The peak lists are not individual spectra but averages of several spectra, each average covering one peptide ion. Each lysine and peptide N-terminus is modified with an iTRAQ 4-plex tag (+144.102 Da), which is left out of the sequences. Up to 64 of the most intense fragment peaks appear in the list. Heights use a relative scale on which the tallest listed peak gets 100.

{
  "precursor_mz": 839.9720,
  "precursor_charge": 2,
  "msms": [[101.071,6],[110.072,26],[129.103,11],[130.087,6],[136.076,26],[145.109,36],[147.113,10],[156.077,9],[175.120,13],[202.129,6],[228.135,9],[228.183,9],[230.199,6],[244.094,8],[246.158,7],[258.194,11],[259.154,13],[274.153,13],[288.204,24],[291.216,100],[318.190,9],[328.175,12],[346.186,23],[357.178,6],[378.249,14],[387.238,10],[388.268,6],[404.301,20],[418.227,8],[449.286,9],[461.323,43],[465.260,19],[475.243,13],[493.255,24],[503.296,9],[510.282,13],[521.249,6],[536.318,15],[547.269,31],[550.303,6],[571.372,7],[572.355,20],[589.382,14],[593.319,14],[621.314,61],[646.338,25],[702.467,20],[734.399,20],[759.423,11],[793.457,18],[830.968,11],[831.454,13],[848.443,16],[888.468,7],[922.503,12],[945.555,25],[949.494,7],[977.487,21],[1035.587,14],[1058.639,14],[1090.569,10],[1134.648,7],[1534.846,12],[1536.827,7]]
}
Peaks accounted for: y1 +K at 291.216; y2 +L at 404.301; y3 +G at 461.323; y4 +Q at 589.382; y5 +L at 702.467; y7 +NE at 945.555; y8 +L at 1058.639; b1 +G at 202.129; b2 +G at 259.154; b3 +S at 346.186; b4 +F at 493.255; b5 +Q at 621.314; b6 +L at 734.399; b7 +N at 848.443; b8 +E at 977.487; b9 +L at 1090.569; y4-H2O at 571.372; y4-NH3 at 572.355; b3-H2O at 328.175; b4-H2O at 475.243; a3 at 318.190; a4 at 465.260; a5 at 593.319; a8 at 949.494; precursor-H2O 2+ at 830.968; int. LN at 228.135; int. NE at 244.094; int. LNE at 357.178; Q immonium at 101.071; cleaved tag at 145.109
Candidates, best first:
- GGSFQLNELQGLK (0.99)
Molecular formula: C69[13C]6H123N19[15N]2O22
Monoisotopic mass: 1677.9294 Da
Bonds covered: 12 of 12
Residues the ladder does not order: none

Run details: Material from Plasmodium falciparum was analysed. Note that fragmentation was by HCD.